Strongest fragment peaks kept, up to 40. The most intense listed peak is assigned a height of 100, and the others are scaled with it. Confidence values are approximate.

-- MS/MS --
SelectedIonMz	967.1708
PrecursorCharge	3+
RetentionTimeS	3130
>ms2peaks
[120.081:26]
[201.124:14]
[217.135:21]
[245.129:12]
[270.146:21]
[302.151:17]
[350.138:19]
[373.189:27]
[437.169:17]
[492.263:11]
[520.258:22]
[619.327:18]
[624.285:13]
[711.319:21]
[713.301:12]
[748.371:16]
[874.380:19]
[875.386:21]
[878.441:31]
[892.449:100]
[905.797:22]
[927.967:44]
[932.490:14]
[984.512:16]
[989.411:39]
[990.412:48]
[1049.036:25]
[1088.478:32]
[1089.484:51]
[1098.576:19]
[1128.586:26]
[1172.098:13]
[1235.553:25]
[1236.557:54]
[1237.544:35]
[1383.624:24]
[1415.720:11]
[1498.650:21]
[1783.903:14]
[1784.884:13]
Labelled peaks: 878.44 (y7+); 1128.59 (y9+); 1415.72 (y12+); 1783.90 (y16+); 892.45 (y16++); 927.97 (y17++); 984.51 (y18++); 1049.04 (y19++); 1098.58 (y20++); 1172.10 (y21++); 905.80 (y25+++); 932.49 (b9+); 245.13 (y2-NH3+); 302.15 (int PFG); 373.19 (int APFG); 520.26 (int PFGAF); 619.33 (int PFGAFV); 120.08 (F immonium)
Plausible peptides:
* LAPFGAFVEIAPGVDGMVHISELTWSR (90%)
Modified residues: none
Precursor error: +5.8 ppm
Intensity explained: 46%
Protein: Ribosomal protein S1, putative (DVU_1469, Q72C15)
Residues: 212-238
Measured neutral mass: 2898.491 Da
Stretches of unproven order: L1-A2, P3-A6, P12-D15, G16-V18, H19-I20, S21-R27
Likely interfering peptide: ISSFDFFVDYSGSMAMK, 2+, precursor 966.44. Ions: 201.12 (b2+); 624.29 (y6+); 711.32 (y7+); 874.38 (y8+); 989.41 (y9+); 1088.48 (y10+); 1235.55 (y11+)

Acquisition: Species listed for the study: Nitratidesulfovibrio vulgaris str. Hildenborough and Methanococcus maripaludis S2. Sample conditions: material: whole cells; medium: CCMA medium, anaerobic, 37 °C; time: stationary phase. enzyme=trypsin. Instrument and fragmentation method: Orbitrap Exploris 480, HCD.